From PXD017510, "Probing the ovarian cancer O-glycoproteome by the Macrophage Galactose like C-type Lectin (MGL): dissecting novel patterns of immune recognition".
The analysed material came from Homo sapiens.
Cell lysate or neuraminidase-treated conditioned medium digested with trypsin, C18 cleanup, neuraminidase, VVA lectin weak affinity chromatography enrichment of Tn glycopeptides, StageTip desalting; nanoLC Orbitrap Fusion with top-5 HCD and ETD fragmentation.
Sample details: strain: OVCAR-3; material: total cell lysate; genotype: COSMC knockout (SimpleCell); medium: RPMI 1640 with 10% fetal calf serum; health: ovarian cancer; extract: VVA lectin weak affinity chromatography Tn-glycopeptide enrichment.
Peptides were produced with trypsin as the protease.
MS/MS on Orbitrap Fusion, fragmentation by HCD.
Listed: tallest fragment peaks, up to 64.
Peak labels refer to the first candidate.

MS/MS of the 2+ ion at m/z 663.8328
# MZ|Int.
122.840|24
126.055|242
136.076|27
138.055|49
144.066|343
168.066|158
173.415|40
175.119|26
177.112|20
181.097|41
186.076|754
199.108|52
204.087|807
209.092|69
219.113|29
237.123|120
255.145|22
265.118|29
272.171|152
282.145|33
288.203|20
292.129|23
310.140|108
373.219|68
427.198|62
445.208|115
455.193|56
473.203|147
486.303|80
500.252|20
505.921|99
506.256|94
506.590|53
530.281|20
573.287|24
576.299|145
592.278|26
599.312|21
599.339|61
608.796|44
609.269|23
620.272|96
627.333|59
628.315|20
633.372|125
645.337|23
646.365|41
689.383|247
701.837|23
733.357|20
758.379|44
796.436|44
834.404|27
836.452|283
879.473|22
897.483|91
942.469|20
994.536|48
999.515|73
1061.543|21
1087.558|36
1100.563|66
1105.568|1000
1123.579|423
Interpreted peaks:
m/z 136.076: imm Y
m/z 175.119: y1
m/z 199.108: a2
m/z 209.092: b2-H2O
m/z 255.145: y2-NH3
m/z 272.171: y2
m/z 310.140: b3-H2O
m/z 473.203: b4-H2O
m/z 576.299: y3
m/z 599.312: y8^2
m/z 620.272: b5-H2O
m/z 689.383: y4
m/z 733.357: b6-H2O
m/z 836.452: y5
m/z 999.515: y6
m/z 1100.563: y7
Best candidate: EPTYFLT(hexnac)PR
P(correct): 0.90
PTMs: an N-acetylhexosamine on T7 | Chemical formula: C61H91N13O20 | Theoretical neutral mass: 1325.6503 Da | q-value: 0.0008 | Protein match: Mucin-16 (MUC16, Q8WXI7) | Protein's organism: Homo sapiens | Stretches of unproven order: none